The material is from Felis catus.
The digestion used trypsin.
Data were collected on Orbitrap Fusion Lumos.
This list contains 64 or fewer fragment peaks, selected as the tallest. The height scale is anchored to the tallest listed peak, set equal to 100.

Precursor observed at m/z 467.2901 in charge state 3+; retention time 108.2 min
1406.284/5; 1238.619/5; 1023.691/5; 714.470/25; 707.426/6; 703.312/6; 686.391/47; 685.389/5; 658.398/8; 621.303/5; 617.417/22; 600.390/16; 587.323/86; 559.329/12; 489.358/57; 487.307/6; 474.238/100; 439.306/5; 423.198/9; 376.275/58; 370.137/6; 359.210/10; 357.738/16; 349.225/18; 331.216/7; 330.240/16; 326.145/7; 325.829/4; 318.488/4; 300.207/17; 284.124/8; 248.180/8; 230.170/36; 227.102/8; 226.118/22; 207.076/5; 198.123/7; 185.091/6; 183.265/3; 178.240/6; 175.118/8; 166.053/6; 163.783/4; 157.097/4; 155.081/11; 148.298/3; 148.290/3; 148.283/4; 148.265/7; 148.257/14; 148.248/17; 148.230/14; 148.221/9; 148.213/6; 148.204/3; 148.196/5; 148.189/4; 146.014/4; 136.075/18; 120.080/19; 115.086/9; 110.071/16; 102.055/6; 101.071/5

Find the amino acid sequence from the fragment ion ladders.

Precursor at m/z 467.2901 and 3+, hence neutral mass 1398.848 Da.

The y series is read from the C-terminus and starts from water plus a proton (19.018):
y1 376.275: +357.257 = K(+229.16)
y2 489.358: +113.083 = L/I
y3 617.417: +128.059 = Q
y4 714.470: +97.053 = P
Remainder from the last y ion to MH+: 685.39 = a stretch of undetermined residues

b-ion ladder, read starting at the N-terminus, from a single proton (1.007):
b1 359.210: +358.203 = E with the terminal +229.16
b2 474.238: +115.028 = D
b3 587.323: +113.085 = L/I
b4 686.391: +99.068 = V

Answer: the peptide is [TMT6plex]-EDLVPQLK[TMT6plex], with calculated mass 1398.849 Da. The steps do not tell L from I, so the letters chosen there are not shown by the ladders.

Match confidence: 99%
Peak assignments:
* 101.071 = immonium Q
* 102.055 = immonium E
* 198.123 = int. PQ-28
* 226.118 = int. PQ
* 230.170 = whole tag
* 331.216 = a1
* 349.225 = y4-17^2
* 357.738 = y4^2
* 359.210 = b1
* 376.275 = y1
* 474.238 = b2
* 489.358 = y2
* 559.329 = a3
* 587.323 = b3
* 600.390 = y3-17
* 617.417 = y3
* 658.398 = a4
* 686.391 = b4
* 714.470 = y4